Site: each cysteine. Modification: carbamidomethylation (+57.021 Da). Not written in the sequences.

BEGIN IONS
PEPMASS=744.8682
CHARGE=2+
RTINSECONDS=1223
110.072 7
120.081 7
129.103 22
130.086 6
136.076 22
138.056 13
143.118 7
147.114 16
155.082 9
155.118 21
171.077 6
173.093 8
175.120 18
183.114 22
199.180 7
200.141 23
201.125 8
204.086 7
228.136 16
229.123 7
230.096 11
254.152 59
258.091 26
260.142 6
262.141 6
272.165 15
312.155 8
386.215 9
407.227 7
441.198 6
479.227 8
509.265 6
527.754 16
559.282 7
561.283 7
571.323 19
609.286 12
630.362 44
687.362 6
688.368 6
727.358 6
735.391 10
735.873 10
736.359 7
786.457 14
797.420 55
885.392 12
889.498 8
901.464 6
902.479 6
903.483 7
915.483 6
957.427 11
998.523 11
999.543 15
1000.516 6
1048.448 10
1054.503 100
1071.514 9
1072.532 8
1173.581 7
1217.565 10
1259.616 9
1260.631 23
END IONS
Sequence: ATVYPCPEPAVER (almost certain)
Mods: only the fixed ones; Elemental formula: C65H101N17O21S; Share of listed intensity explained: 47%; Bond coverage: 7 of 12; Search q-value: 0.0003; Protein: V-type proton ATPase 116 kDa subunit a 4 (ATP6V0A4, Q9HBG4); Residues: 244-256; Protein's organism: Homo sapiens; Order not fixed by the main ion series: A1-T2, P7-E8, P9-E12
Fragment matches:
- immonium Y, 136.076
- b2-H2O+, 155.082
- b2+, 173.093
- y1+, 175.120
- int. TV-H2O, 183.114
- int. TV, 201.125
- int. PC-CO, 230.096
- b3-H2O+, 254.152
- int. PC, 258.091
- b3+, 272.165
- y8++, 479.227
- y9++, 527.754
- y5+, 571.323
- y10++, 609.286
- p-NH3++, 736.359
- y7+, 797.420
- y9+, 1054.503
- y10+, 1217.565

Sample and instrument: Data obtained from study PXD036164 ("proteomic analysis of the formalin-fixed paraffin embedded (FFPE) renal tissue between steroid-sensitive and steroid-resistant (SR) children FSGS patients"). Material from Homo sapiens was analysed. Conditions of this sample: material: kidney biopsy, formalin-fixed paraffin-embedded; clinical group: focal segmental glomerulosclerosis (children). Digest: trypsin. Instrument used: Q Exactive HF. Fragmentation used: HCD.